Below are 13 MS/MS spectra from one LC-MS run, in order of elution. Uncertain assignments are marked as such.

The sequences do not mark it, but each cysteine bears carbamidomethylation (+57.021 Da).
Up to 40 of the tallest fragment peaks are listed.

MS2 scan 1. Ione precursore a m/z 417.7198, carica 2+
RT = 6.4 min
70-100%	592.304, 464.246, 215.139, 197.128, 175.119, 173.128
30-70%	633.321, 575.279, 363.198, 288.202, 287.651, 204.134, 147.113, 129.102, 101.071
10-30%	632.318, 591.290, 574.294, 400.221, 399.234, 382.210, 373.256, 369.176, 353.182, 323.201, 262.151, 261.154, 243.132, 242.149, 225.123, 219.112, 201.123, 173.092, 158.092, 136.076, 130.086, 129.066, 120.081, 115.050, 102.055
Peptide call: ELQTTSR
ID confidence: probable
Precursor mass error: +0.9 ppm; Share of listed intensity explained: 51%; Observed mass: 833.425 Da
Ion assignments: 464.246 [y4], 175.119 [y1], 215.139 [a2], 592.304 [y5], 101.071 [imm. Q], 363.198 [y3], 575.279 [y5-NH3], 287.651 [y5-H2O++], 158.092 [y1-NH3], 225.123 [b2-H2O], 262.151 [y2], 102.055 [a1], 353.182 [b3-H2O], 574.294 [y5-H2O], 243.132 [b2], 242.149 [int LQ]

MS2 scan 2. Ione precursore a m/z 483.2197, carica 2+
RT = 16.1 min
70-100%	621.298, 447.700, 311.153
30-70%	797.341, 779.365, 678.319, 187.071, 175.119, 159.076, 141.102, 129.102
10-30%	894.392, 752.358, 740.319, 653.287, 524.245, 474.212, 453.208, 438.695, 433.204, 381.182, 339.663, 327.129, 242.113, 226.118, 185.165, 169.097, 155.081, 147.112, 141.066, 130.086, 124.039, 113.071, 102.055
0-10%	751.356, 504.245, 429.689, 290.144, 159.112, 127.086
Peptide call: GETGPAYDR
ID confidence: secure
Precursor mass error: -0.2 ppm; Share of listed intensity explained: 56%; Observed mass: 964.425 Da
Ion assignments: 311.153 [y5++], 621.298 [y5], 678.319 [y6], 187.071 [b2], 159.076 [a2], 779.365 [y7], 141.102 [int PA-CO], 175.119 [y1], 524.245 [y4], 169.097 [int PA], 453.208 [y3], 155.081 [int GP], 102.055 [imm. E], 381.182 [y7-H2O++], 327.129 [b4-H2O], 226.118 [int GPA], 474.212 [precursor-H2O++], 339.663 [y6++], 127.086 [int GP-CO], 290.144 [y2]

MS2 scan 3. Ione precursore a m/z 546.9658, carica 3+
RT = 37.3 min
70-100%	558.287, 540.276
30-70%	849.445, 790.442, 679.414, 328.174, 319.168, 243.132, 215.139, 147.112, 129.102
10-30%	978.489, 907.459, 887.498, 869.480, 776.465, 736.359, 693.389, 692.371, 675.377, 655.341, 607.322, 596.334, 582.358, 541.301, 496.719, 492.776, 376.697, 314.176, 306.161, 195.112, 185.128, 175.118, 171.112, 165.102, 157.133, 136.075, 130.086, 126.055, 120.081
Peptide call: no confident match
Observed mass: 1637.876 Da

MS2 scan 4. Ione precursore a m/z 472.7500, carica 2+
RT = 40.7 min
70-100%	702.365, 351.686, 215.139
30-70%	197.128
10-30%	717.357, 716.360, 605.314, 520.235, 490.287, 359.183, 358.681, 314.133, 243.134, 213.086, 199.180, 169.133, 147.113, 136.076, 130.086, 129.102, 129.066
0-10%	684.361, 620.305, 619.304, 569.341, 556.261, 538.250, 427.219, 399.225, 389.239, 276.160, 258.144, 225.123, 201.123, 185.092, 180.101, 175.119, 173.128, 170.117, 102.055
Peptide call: ELPDTLEK
ID confidence: uncertain
Also possible: EIPDTLEK - uncertain
Leucine and isoleucine cannot be told apart here.
Observed mass: 943.485 Da
Ion assignments for the first candidate: 215.139 [a2], 351.686 [y6++], 702.365 [y6], 129.102 [y1-H2O], 605.314 [y5], 147.113 [y1], 490.287 [y4], 314.133 [int PDT], 243.134 [b2], 130.086 [y1-NH3], 213.086 [int PD], 556.261 [b5], 225.123 [b2-H2O], 684.361 [y6-H2O], 102.055 [a1], 427.219 [int LPDT], 185.092 [int PD-CO], 389.239 [y3], 399.225 [y7-H2O++], 258.144 [y2-H2O], 538.250 [b5-H2O]

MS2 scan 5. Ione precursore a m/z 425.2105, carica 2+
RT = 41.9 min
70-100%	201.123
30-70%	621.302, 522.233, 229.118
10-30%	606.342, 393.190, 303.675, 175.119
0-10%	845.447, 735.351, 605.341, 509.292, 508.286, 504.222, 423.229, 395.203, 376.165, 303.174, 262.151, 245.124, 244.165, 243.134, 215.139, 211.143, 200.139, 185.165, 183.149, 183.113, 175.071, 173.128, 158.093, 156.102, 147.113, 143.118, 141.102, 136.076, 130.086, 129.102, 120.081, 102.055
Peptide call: DLVEMSR
ID confidence: probable
Precursor mass error: +0.3 ppm; Share of listed intensity explained: 69%; Observed mass: 848.406 Da
Ion assignments: 201.123 [a2], 621.302 [y5], 522.233 [y4], 229.118 [b2], 393.190 [y3], 175.119 [y1], 504.222 [y4-H2O], 245.124 [y2-NH3], 262.151 [y2], 158.093 [y1-NH3], 102.055 [imm. E], 376.165 [y3-NH3]

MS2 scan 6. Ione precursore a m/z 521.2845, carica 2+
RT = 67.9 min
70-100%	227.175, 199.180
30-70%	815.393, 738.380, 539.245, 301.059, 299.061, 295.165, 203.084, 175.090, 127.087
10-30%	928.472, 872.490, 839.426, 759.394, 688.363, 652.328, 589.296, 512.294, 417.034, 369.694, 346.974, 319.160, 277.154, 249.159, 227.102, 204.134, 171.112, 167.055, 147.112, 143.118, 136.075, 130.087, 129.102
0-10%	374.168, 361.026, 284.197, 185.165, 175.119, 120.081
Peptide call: unidentified
Observed mass: 1040.554 Da

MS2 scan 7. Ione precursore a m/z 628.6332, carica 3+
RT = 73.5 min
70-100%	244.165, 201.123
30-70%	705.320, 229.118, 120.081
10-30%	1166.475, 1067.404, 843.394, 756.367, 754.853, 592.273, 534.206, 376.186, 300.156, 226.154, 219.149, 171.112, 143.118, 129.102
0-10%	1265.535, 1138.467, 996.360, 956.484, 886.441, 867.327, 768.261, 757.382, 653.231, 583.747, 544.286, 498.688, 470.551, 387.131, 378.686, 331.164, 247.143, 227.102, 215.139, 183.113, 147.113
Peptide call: DLFVPECHEDVEAVPK
ID confidence: probable
Precursor mass error: +0.3 ppm; Share of listed intensity explained: 77%; Observed mass: 1882.878 Da
Ion assignments: 244.165 [y2], 201.123 [a2], 705.320 [y12++], 120.081 [imm. F], 229.118 [b2], 376.186 [b3], 143.118 [int AV-CO], 171.112 [int AV], 219.149 [int FV-CO], 226.154 [y2-H2O], 300.156 [int VEA], 129.102 [y1-H2O], 754.853 [y13++], 592.273 [y10++], 147.113 [y1], 768.261 [int PECHED], 247.143 [int FV], 387.131 [int PEC], 227.102 [int PE], 653.231 [int PECHE], 886.441 [y8]

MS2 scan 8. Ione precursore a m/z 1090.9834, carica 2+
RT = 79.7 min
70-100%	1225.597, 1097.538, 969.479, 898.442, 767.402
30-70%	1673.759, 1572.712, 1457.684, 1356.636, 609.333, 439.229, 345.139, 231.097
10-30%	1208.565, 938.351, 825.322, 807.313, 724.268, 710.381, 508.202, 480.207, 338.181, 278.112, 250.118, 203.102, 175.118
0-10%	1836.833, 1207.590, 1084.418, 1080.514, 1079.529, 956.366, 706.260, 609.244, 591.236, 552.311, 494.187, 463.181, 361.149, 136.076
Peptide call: TENYTDTMQQAMGTGLTYR
ID confidence: secure
Precursor mass error: +0.4 ppm; Share of listed intensity explained: 98%; Observed mass: 2179.952 Da
Ion assignments: 767.402 [y7], 969.479 [y9], 1225.597 [y11], 898.442 [y8], 1097.538 [y10], 345.139 [b3], 1673.759 [y15], 1356.636 [y12], 1572.712 [y14], 1457.684 [y13], 609.333 [y5], 439.229 [y3], 231.097 [b2], 250.118 [int NY-CO], 508.202 [b4], 175.118 [y1], 710.381 [y6], 278.112 [int NY], 338.181 [y2], 480.207 [a4], 1208.565 [y11-NH3], 203.102 [a2], 825.322 [b7], 807.313 [b7-H2O], 938.351 [b8-H2O], 136.076 [imm. Y], 1080.514 [y10-NH3], 1836.833 [y16], 552.311 [y4], 494.187 [int NYTD], 591.236 [b5-H2O], 1207.590 [y11-H2O], 956.366 [b8], 609.244 [b5], 706.260 [b6-H2O], 1079.529 [y10-H2O], 1084.418 [b9]

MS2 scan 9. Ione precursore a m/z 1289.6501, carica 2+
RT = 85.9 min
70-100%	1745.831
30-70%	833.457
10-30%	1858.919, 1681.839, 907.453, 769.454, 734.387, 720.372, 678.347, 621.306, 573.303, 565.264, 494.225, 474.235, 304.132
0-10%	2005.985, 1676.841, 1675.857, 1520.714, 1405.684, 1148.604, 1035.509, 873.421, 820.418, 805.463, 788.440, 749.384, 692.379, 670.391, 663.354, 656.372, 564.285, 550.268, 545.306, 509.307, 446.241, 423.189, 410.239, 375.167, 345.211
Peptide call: VAVGM[Oxidation]VFLPQDEQLQSAALAAM[Oxidation]EK
ID confidence: secure
Precursor mass error: +1.5 ppm; Share of listed intensity explained: 82%; Observed mass: 2577.286 Da
Ion assignments: 1745.831 [y16], 833.457 [b8], 1681.839 [y16-CH4SO], 720.372 [b7], 474.235 [b5], 565.264 [y5], 573.303 [b6], 304.132 [int VGM[Oxidation]], 769.454 [b8-CH4SO], 494.225 [y4], 907.453 [y9], 1858.919 [y17], 678.347 [y6], 375.167 [int AVGM[Oxidation]], 749.384 [y7], 873.421 [y16++], 805.463 [a8], 423.189 [y3], 545.306 [a6], 509.307 [b6-CH4SO], 446.241 [a5], 2005.985 [y18], 692.379 [a7], 1035.509 [y10], 820.418 [y8], 1148.604 [y11], 1405.684 [y13], 656.372 [b7-CH4SO], 1520.714 [y14], 410.239 [b5-CH4SO]

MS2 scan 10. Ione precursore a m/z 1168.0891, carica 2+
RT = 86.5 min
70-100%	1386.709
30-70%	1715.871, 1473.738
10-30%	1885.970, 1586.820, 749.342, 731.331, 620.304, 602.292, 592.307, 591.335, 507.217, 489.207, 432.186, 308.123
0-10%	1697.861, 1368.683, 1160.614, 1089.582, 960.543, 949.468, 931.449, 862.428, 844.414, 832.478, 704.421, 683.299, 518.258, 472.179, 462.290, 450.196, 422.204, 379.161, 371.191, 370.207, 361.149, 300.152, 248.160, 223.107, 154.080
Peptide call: SYGAAGIELSPEAEQQIETLTK
ID confidence: secure
Precursor mass error: +2.0 ppm; Share of listed intensity explained: 97%; Observed mass: 2334.164 Da
Ion assignments: 1386.709 [y12], 1473.738 [y13], 1715.871 [y15], 489.207 [b6-H2O], 1586.820 [y14], 592.307 [a7], 602.292 [b7-H2O], 591.335 [y5], 731.331 [b8-H2O], 749.342 [b8], 620.304 [b7], 308.123 [b3], 507.217 [b6], 1885.970 [y17], 432.186 [b5-H2O], 379.161 [b4], 1160.614 [y10], 462.290 [y4], 1089.582 [y9], 862.428 [b9], 704.421 [y6], 248.160 [y2], 960.543 [y8], 450.196 [b5], 949.468 [b10], 844.414 [b9-H2O], 1697.861 [y15-H2O], 361.149 [b4-H2O], 931.449 [b10-H2O], 300.152 [int GIE], 371.191 [int QIE], 832.478 [y7], 422.204 [a5], 223.107 [a2], 683.299 [int PEAEQQ], 370.207 [int QQI], 1368.683 [y12-H2O]

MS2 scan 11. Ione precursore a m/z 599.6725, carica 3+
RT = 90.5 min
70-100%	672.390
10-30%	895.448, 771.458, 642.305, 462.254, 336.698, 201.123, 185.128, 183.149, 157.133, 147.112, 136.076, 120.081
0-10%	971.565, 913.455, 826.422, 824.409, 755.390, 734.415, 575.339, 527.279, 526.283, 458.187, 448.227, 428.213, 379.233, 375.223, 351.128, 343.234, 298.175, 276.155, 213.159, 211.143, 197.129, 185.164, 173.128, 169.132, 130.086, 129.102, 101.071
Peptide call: LAQDVDLASLVPISVEK
ID confidence: secure
Precursor mass error: +1.4 ppm; Share of listed intensity explained: 86%; Observed mass: 1795.996 Da
Ion assignments: 672.390 [y6], 336.698 [y6++], 771.458 [y7], 462.254 [y4], 895.448 [b9-H2O], 147.112 [y1], 185.128 [b2], 183.149 [int PI-CO], 642.305 [b6], 157.133 [a2], 201.123 [int SL], 755.390 [b7], 185.164 [int LV-CO], 971.565 [y9], 298.175 [int PIS], 211.143 [int PI], 101.071 [imm. Q], 526.283 [int PISVE], 197.129 [int VP], 129.102 [y1-H2O], 527.279 [b5], 375.223 [y3], 213.159 [int LV], 428.213 [b4], 276.155 [y2], 826.422 [b8], 575.339 [y5], 130.086 [y1-NH3], 913.455 [b9], 458.187 [int QDVD], 173.128 [int SL-CO], 169.132 [int VP-CO]

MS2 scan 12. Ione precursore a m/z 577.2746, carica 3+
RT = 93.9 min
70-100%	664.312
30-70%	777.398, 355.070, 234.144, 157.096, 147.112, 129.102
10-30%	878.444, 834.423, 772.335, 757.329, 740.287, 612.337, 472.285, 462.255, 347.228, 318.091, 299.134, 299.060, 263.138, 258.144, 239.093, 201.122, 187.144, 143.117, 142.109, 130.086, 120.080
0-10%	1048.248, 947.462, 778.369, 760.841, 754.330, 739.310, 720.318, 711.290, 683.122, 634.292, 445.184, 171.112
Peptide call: unidentified
Observed mass: 1728.802 Da

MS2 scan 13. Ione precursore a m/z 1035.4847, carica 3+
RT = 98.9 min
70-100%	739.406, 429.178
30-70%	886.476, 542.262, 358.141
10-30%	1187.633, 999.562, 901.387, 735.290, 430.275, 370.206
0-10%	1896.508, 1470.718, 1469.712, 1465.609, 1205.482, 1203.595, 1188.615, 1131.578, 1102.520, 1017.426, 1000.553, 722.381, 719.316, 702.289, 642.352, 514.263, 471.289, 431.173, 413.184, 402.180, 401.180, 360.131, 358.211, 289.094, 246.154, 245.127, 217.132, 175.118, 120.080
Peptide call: [Gln->pyro-Glu]-QVM[Oxidation]ALCQAPFLM[Oxidation]DDPNAGMLFPPDAIAR
ID confidence: uncertain
Also possible: [Gln->pyro-Glu]-QVM[Oxidation]ALCQAPFLMDDPNAGM[Oxidation]LFPPDAIAR - outside chance
The site of the modification is ambiguous.
Observed mass: 3103.432 Da
Ion assignments for the first candidate: 739.406 [y7], 429.178 [b4], 358.141 [b3], 542.262 [b5], 886.476 [y8], 901.387 [b8], 370.206 [y7++], 999.562 [y9], 430.275 [y4], 1187.633 [y11], 360.131 [int CQA], 175.118 [y1], 642.352 [y6], 514.263 [a5], 245.127 [int PF], 289.094 [int CQ], 120.080 [imm. F], 246.154 [y2], 358.211 [int PFL], 402.180 [int LCQ], 1102.520 [y20++], 702.289 [b6], 217.132 [int PF-CO], 722.381 [y7-NH3], 401.180 [a4]

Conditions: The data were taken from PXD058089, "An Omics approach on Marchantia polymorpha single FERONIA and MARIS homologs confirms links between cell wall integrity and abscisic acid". In terms of species, the sample is from Marchantia polymorpha. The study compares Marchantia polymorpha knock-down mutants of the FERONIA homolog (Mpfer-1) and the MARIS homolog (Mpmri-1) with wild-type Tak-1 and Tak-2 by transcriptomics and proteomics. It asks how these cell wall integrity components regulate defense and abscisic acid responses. Sample conditions: run type: fraction series; material: thallus with rhizoids; pooled conditions: Tak-1, Tak-2, Mpfer-1, Mpmri-1; extract: strong cation exchange fractionation; fraction: SCX fraction 5. Proteolysis: trypsin. Tandem mass spectra were obtained on Q Exactive Plus by means of HCD fragmentation.